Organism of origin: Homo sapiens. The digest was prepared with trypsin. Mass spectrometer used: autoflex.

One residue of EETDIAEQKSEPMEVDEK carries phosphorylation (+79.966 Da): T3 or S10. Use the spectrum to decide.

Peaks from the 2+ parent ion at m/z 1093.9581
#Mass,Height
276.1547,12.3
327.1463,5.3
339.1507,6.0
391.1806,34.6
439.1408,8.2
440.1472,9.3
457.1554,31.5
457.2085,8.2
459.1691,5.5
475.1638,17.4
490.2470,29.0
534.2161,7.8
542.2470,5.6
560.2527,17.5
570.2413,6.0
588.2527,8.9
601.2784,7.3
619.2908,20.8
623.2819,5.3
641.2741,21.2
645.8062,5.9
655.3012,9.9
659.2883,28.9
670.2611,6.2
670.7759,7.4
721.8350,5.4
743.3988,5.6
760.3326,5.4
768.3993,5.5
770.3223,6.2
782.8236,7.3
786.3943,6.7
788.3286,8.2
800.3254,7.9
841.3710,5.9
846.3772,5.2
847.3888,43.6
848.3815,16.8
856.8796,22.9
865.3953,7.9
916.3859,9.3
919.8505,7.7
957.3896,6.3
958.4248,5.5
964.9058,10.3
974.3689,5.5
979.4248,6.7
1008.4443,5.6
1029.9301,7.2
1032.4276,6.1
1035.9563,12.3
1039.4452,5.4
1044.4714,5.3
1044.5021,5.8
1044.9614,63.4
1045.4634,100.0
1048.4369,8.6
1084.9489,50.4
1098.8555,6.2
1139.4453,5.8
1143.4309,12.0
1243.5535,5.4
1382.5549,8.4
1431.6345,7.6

The site is S10, that is, EETDIAEQKS(+79.97)EPMEVDEK. What is seen for b4 at 475.1638, b6 at 659.2883 and y14²⁺ at 856.8796 fits S10 and does not fit T3.

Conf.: 99%
Identified fragments:
m/z 276.1547: y2
m/z 391.1806: y3
m/z 457.1554: b4-H2O
m/z 457.2085: internal PMEV
m/z 475.1638: b4
m/z 490.2470: y4
m/z 560.2527: a5
m/z 570.2413: b5-H2O
m/z 588.2527: b5
m/z 601.2784: y5-H2O
m/z 619.2908: y5
m/z 641.2741: b6-H2O
m/z 659.2883: b6
m/z 670.7759: b11²⁺
m/z 760.3326: a7
m/z 770.3223: b7-H2O
m/z 788.3286: b7
m/z 800.3254: y13²⁺
m/z 847.3888: y7
m/z 856.8796: y14²⁺
m/z 865.3953: y15-H3PO4²⁺
m/z 916.3859: b8
m/z 958.4248: y8-H2O
m/z 964.9058: y16²⁺
m/z 1044.4714: b9
m/z 1044.9614: prec-H3PO4²⁺
m/z 1045.4634: y9-H3PO4
m/z 1084.9489: prec-H2O²⁺
m/z 1143.4309: y9
m/z 1382.5549: y11-NH3